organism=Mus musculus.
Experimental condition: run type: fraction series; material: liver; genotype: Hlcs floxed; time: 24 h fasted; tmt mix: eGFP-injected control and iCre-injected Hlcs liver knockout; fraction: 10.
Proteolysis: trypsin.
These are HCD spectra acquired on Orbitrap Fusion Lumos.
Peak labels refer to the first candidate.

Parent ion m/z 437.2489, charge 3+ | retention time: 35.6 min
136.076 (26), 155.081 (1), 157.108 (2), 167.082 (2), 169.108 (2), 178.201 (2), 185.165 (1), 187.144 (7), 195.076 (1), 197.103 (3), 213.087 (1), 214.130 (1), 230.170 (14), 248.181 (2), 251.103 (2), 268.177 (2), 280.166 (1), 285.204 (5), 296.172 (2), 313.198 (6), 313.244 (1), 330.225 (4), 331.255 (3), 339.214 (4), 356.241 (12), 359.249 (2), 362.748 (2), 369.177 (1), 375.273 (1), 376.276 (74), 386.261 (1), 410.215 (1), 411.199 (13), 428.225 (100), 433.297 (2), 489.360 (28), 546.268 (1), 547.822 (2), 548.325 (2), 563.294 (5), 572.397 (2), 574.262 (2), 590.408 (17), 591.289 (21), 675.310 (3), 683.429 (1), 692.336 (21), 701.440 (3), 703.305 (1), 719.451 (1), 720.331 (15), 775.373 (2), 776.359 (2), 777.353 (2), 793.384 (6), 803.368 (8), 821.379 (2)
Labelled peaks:
y1: 376.276
y2: 489.360
y3: 590.408
y4: 719.451
b2: 214.130
b3: 313.198
b4: 428.225
b5: 591.289
b6: 720.331
b7: 821.379
y1-NH3: 359.249
y3-H2O: 572.397
y4-H2O: 701.440
b2-NH3: 197.103
b3-NH3: 296.172
b4-H2O: 410.215
b5-NH3: 574.262
b6-NH3: 703.305
b7-H2O: 803.368
a3: 285.204
a5: 563.294
a6: 692.336
a7: 793.384
imm Y: 136.076
intact tag: 230.170
Proposed peptide: RGVDYETLK[+229.1629]
How sure: almost certain, 99%
Mods: a TMT 6/10/11-plex tag on K9; Molecular formula: C55[13C]4H97N14[15N]O18; Error: +0.6 ppm; Matched intensity: 81%; Organism: Mus musculus; Measured neutral mass: 1308.725 Da